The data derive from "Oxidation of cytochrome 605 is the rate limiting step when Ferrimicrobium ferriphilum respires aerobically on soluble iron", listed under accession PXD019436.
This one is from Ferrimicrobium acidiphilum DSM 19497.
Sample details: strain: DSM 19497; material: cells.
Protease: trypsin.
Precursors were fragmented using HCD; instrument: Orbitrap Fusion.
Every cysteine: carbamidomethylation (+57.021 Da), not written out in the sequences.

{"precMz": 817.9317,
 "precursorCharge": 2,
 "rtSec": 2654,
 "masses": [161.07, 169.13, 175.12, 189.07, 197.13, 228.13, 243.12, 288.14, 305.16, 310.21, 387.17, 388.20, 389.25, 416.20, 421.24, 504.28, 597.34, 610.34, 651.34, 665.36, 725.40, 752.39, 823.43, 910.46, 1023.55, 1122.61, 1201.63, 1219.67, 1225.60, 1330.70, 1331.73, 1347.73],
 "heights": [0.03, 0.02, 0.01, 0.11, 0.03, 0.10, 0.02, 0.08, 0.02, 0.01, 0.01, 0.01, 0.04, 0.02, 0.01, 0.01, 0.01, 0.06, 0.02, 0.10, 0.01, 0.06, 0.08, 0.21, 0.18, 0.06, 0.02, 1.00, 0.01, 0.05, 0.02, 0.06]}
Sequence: GMVQPVLSATFDLTR, 0.99
Molecular formula: C72H119N19O22S
Calculated mass: 1633.8498 Da
Matched intensity: 94%
Cleavages seen: 11 of 14
Taxon: Ferrimicrobium acidiphilum
Measured neutral mass: 1633.849 Da
Order not shown by the fragments: G1-M2, F11-D12, L13-T14
Peaks accounted for: 161.07 a2 | 169.13 internal PV-CO | 175.12 y1 | 189.07 b2 | 197.13 internal PV | 228.13 internal VQ | 288.14 b3 | 310.21 internal PVL | 388.20 a4 | 389.25 y3 | 416.20 b4 | 610.34 y11^2+ | 651.34 y5 | 665.36 y12-H2O^2+ | 725.40 b7 | 752.39 y6 | 823.43 y7 | 910.46 y8 | 1023.55 y9 | 1122.61 y10 | 1219.67 y11 | 1330.70 y12-NH3 | 1347.73 y12